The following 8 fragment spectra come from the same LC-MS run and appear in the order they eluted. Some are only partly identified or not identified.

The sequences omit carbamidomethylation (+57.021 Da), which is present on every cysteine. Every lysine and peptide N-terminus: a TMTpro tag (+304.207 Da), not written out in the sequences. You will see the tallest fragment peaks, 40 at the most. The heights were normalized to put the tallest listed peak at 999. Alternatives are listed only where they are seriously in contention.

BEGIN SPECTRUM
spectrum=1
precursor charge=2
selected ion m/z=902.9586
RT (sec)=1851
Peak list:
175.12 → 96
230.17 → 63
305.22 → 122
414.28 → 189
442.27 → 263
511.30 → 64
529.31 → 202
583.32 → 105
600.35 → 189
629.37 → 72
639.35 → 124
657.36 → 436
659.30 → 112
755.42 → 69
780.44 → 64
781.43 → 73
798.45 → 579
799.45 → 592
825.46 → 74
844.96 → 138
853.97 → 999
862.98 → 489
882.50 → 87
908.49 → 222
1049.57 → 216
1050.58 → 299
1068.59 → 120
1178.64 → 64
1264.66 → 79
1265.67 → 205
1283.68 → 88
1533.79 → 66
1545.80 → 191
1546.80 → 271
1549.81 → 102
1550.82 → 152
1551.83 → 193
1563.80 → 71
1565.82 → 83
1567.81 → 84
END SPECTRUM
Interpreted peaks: 175.12 (y1), 305.22 (whole tag), 414.28 (a1), 442.27 (b1), 511.30 (b2-H2O), 529.31 (b2), 583.32 (y5-NH3), 600.35 (y5), 629.37 (a3), 639.35 (b3-H2O), 657.36 (b3), 780.44 (y7-H2O), 781.43 (y7-NH3), 798.45 (y7), 799.45 (y7 iso1), 825.46 (b5), 908.49 (b6-H3PO4), 1049.57 (y10-H3PO4), 1050.58 (y10-H3PO4 iso1), 1264.66 (y12-H3PO4), 1265.67 (y12-H3PO4 iso1)
Proposed peptide: HSQPAT(+79.97)PTPLQSR as its M+1 isotope
P(correct): 98%
Could also be: none found
Formula: C68[13C]7H124N21[15N]2O26P | Explained intensity: 55% | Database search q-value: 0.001 | Protein match: PDZ and LIM domain protein 7 (PDLIM7, Q9NR12) | Protein's organism: Homo sapiens | Measured neutral mass: 1803.903 Da (M+1 peak)

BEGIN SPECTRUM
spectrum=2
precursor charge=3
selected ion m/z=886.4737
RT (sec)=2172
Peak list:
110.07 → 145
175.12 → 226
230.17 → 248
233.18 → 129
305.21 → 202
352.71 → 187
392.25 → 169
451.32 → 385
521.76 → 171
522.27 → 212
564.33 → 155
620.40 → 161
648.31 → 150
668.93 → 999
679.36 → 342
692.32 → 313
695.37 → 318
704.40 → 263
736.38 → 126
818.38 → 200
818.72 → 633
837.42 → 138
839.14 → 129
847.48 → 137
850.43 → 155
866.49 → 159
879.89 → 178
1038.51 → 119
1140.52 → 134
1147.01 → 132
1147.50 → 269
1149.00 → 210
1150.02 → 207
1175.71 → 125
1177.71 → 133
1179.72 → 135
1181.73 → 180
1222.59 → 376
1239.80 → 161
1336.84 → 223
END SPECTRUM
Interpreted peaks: 305.21 (whole tag), 392.25 (b1), 451.32 (y1), 564.33 (b3), 620.40 (y6^2), 668.93 (y7^2), 679.36 (b4), 736.38 (b5), 850.43 (b6), 1038.51 (b8), 1222.59 (b10-H3PO4), 1239.80 (y6), 1336.84 (y7)
Proposed peptide: SATDGNTSTT(+79.97)PPTSAKK as its M+1 isotope
P(correct): 85%
Could also be: SATDGNTST(+79.97)TPPTSAKK as its M+1 isotope, 10%
The peaks do not settle the modification site.
Formula: C91[13C]21H190N23[15N]6O41P | Explained intensity: 40% | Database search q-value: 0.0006 | Protein match: Cullin-4B (CUL4B, Q13620) | Protein's organism: Homo sapiens | Measured neutral mass: 2656.399 Da (M+1 peak)

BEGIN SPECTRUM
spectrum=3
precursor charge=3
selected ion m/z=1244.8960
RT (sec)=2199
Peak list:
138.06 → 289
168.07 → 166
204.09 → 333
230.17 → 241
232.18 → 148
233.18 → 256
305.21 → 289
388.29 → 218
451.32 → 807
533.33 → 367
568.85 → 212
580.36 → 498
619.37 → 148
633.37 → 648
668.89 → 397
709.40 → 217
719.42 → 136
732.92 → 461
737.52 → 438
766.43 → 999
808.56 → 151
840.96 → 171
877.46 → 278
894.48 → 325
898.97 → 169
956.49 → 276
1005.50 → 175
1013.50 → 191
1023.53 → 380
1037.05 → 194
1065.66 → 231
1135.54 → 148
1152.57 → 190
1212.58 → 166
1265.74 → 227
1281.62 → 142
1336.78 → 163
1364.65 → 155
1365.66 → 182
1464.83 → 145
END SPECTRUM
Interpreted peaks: 305.21 (whole tag), 451.32 (y1), 533.33 (b4^2), 568.85 (b5^2), 580.36 (y2), 633.37 (b6^2), 668.89 (b7^2), 709.40 (y3), 732.92 (b8^2), 737.52 (b1), 766.43 (y4), 808.56 (b2), 840.96 (b10^2), 877.46 (y5-NH3), 894.48 (y5), 1013.50 (b13^2), 1023.53 (y6), 1065.66 (b4), 1135.54 (b15^2), 1152.57 (y7), 1265.74 (b6), 1281.62 (y8), 1336.78 (b7), 1364.65 (y9-H3PO4), 1365.66 (y9-H3PO4 iso1), 1464.83 (b8)
Proposed peptide: KAQEAEAQSEDDDEDT(+79.97)EEEQGEEK as its M+1 isotope
P(correct): 99%
Could also be: none found
Formula: C130[13C]21H239N32[15N]6O68P | Explained intensity: 74% | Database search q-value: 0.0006 | Protein match: Nucleolar MIF4G domain-containing protein 1 (NOM1, Q5C9Z4) | Protein's organism: Homo sapiens | Measured neutral mass: 3731.666 Da (M+1 peak)

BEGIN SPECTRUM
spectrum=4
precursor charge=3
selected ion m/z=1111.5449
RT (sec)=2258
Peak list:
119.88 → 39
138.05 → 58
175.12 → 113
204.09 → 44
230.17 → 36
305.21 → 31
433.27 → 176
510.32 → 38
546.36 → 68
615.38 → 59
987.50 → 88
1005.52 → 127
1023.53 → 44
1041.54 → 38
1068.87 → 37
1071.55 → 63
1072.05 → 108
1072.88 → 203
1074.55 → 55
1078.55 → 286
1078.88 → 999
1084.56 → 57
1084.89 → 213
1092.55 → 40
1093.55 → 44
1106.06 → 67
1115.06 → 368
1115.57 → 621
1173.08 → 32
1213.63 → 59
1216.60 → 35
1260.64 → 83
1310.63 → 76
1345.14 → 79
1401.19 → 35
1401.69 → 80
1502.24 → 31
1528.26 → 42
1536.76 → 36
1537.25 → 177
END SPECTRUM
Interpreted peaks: 175.12 (y1), 305.21 (whole tag), 433.27 (b1), 510.32 (y4-NH3), 546.36 (b2), 615.38 (b3-H2O), 987.50 (y19^2), 1005.52 (b7-H2O), 1023.53 (b7), 1041.54 (y9-NH3), 1071.55 (y21^2), 1072.05 (y21^2 iso1), 1078.55 (p-H3PO4^3), 1078.88 (p-H3PO4^3 iso1), 1092.55 (b8-H3PO4), 1093.55 (b8-H3PO4 iso1), 1106.06 (y22-H3PO4^2), 1213.63 (y11-NH3), 1260.64 (b10-H3PO4), 1401.19 (y28-H3PO4^2), 1401.69 (y28-H3PO4^2 iso1)
Proposed peptide: QLSTSSDS(+79.97)PAPASSSSQVTASTSQQPVRR as its M+1 isotope
P(correct): 50%
Could also be: QLS(+79.97)TSSDSPAPASSSSQVTASTSQQPVRR as its M+1 isotope, 5%
The peaks do not settle the modification site.
Measured neutral mass: 3331.613 Da (M+1 peak)

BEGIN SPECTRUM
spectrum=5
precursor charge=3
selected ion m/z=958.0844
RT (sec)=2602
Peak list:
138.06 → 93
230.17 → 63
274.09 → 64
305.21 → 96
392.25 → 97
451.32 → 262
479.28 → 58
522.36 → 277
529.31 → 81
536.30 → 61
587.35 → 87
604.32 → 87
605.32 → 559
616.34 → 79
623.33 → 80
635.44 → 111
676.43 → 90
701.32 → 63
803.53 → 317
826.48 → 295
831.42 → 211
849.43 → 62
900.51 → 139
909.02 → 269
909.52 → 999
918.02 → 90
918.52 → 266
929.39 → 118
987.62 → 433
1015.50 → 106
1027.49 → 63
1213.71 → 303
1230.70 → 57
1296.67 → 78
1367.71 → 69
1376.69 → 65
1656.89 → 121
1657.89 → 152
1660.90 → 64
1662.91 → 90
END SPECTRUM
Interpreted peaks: 305.21 (whole tag)
Proposed peptide: AADSQNSGEGNTGAAES(+79.97)SFSQEVSR as its M+2 isotope
P(correct): 10%
Could also be: AADS(+79.97)QNSGEGNTGAAESSFSQEVSR as its M+2 isotope, 10%; AADSQNSGEGNTGAAESS(+79.97)FSQEVSR as its M+2 isotope, 10%; AADSQNSGEGNTGAAESSFS(+79.97)QEVSR as its M+2 isotope, 10%
The peaks do not settle the modification site.
Measured neutral mass: 2871.231 Da (M+2 peak)

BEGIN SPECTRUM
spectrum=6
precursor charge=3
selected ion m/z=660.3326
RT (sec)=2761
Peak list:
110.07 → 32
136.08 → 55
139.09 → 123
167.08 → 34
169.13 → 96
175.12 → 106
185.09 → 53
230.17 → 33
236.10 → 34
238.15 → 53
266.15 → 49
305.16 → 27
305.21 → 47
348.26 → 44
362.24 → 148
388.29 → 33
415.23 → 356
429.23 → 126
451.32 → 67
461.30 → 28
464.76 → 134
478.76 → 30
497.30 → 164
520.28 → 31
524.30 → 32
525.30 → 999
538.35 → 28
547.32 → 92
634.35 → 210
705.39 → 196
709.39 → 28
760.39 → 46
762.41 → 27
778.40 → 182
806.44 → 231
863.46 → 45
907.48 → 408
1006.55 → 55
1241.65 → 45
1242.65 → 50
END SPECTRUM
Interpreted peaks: 136.08 (imm Y), 167.08 (int. PS-H2O), 175.12 (y1), 185.09 (int. PS), 305.21 (whole tag), 362.24 (b1), 497.30 (a2), 525.30 (b2), 547.32 (y5), 634.35 (y6), 705.39 (y7), 709.39 (b4), 760.39 (y15-H3PO4^2), 778.40 (b5-H3PO4), 806.44 (y8), 907.48 (y9), 1006.55 (y10)
Proposed peptide: GYPSS(+79.97)PVTTASGTTLR
P(correct): 98%
Could also be: none found
Formula: C76[13C]7H137N20[15N]2O31P | Explained intensity: 67% | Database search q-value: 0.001 | Protein match: Chromodomain-helicase-DNA-binding protein 8 (CHD8, Q9HCK8) | Protein's organism: Homo sapiens | Measured neutral mass: 1977.976 Da | Termini: one end was not made by the enzyme

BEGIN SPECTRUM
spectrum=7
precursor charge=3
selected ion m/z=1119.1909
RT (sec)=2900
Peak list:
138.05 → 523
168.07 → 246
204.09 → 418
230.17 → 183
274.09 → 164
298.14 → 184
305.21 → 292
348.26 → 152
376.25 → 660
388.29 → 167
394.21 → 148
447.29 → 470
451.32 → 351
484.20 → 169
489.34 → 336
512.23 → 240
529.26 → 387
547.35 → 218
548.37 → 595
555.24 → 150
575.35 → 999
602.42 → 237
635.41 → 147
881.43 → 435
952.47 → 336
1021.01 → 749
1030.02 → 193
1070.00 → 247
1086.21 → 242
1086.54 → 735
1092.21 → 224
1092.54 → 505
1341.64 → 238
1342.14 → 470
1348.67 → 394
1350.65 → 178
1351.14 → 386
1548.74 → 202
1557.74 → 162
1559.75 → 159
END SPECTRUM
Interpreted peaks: 298.14 (int. EAP), 305.21 (whole tag), 348.26 (a1), 376.25 (b1), 394.21 (int. AQPP), 447.29 (b2), 512.23 (y4-NH3), 529.26 (y4), 547.35 (a3), 575.35 (b3), 881.43 (y8), 952.47 (y9), 1086.54 (p-H3PO4^3), 1342.14 (y25-H3PO4^2), 1348.67 (y13)
Proposed peptide: AAQPPAQPCQ(+0.98)LCGRS(+79.97)PLGEAPPGTPPCR
P(correct): 35%
Could also be: AAQPPAQPCQLCGRS(+79.97)PLGEAPPGTPPCR as its M+1 isotope, 30%; AAQPPAQ(+0.98)PCQLCGRS(+79.97)PLGEAPPGTPPCR, 25%
A deamidated peptide is hard to tell from a heavier isotope of the unmodified one.
Protein match: Zinc finger protein 428 (ZNF428, Q96B54) | Protein's organism: Homo sapiens | Measured neutral mass: 3354.551 Da

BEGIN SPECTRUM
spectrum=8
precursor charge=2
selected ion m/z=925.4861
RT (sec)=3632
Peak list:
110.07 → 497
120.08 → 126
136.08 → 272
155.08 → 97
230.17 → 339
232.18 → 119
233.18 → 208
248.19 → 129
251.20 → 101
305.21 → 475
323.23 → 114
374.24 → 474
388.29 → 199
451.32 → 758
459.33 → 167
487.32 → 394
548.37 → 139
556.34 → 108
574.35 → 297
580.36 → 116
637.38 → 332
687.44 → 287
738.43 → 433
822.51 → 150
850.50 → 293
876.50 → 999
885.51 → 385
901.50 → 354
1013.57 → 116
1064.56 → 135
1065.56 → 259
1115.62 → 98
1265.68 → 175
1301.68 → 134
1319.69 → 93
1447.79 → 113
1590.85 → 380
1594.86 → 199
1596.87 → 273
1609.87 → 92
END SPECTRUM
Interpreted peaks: 136.08 (imm Y), 305.21 (whole tag), 451.32 (y1), 487.32 (b2-H3PO4), 574.35 (b3-H3PO4), 580.36 (y2), 637.38 (y3), 687.44 (b4-H3PO4), 738.43 (y4), 850.50 (b5-H3PO4), 901.50 (y5), 1013.57 (b6-H3PO4), 1064.56 (y6), 1065.56 (y6 iso1)
Proposed peptide: S(+79.97)ISLYYTGEK as its M+1 isotope
P(correct): 98%
Could also be: none found
Formula: C69[13C]14H132N13[15N]4O27P | Explained intensity: 43% | Protein match: Nucleolin (NCL, P19338) | Protein's organism: Homo sapiens | Measured neutral mass: 1848.958 Da (M+1 peak)

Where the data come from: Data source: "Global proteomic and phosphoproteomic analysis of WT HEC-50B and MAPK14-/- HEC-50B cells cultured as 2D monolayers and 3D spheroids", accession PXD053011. Species of origin: Homo sapiens. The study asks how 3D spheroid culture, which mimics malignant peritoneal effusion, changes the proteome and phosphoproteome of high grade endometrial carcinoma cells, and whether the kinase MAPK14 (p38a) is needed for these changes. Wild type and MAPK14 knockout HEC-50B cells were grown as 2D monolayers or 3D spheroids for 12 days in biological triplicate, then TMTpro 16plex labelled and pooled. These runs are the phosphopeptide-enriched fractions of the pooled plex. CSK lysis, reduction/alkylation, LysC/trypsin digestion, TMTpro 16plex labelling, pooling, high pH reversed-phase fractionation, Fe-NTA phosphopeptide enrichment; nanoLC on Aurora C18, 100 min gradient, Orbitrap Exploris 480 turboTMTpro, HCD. Conditions of this sample: strain: HEC-50B; material: cells; time: 12 days culture; extract: phosphopeptides (Fe-NTA enrichment); mixed conditions: wild type and MAPK14 knockout, 2D monolayer and 3D spheroid; fraction: 2. The proteins had been digested by trypsin. The fragmentation method was HCD, and the measurements were made on Orbitrap Exploris 480.